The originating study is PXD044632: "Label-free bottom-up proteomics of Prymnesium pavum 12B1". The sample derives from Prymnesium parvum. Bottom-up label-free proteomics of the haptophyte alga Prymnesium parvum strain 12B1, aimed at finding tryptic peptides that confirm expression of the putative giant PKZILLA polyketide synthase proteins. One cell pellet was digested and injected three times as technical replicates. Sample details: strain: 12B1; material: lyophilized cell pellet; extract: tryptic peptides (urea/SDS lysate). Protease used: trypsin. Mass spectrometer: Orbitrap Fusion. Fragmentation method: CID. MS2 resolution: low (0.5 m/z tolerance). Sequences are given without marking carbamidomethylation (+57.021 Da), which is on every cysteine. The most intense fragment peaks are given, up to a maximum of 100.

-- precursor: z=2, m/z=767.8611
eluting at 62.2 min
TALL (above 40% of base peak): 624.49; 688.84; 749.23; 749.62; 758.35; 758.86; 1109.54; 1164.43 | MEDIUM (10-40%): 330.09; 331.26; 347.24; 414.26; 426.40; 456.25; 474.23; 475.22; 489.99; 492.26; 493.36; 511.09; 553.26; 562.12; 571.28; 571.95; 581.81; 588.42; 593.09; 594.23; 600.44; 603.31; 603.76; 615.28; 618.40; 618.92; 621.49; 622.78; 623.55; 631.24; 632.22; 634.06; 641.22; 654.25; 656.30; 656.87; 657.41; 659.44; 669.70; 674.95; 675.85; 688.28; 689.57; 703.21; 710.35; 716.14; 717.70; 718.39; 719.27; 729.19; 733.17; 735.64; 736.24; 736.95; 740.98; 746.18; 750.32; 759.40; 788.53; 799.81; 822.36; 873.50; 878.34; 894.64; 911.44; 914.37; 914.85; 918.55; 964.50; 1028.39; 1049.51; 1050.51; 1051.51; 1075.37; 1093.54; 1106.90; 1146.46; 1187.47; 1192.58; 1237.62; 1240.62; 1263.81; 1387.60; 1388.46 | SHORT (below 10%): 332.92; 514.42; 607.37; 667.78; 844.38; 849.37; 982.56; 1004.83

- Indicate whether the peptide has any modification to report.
  No, nothing to report.

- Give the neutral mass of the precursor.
  The value is 1533.708 Da, the product of (m/z − 1.00728) and 2.

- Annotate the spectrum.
  414.26 = a5, 492.26 = y4, 553.26 = b6-H2O, 571.28 = b6, 603.31 = y5-H2O, 736.24 = y6, 758.86 = p-H2O++, 849.37 = y7, 914.37 = b9, 964.50 = y8, 1093.54 = y9, 1164.43 = y10

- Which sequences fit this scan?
  - LSAVAEDLDETSER | 99%

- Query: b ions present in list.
  b6 and b9.

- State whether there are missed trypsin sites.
  None present.

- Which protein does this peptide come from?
  STAS domain-containing protein (AB1Y20_006440, A0AB34IXH6), residues 665 to 678.

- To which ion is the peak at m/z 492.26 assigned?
  m/z 492.26 is identified as y4, representing the last 4 residues (TSER), charge 1+.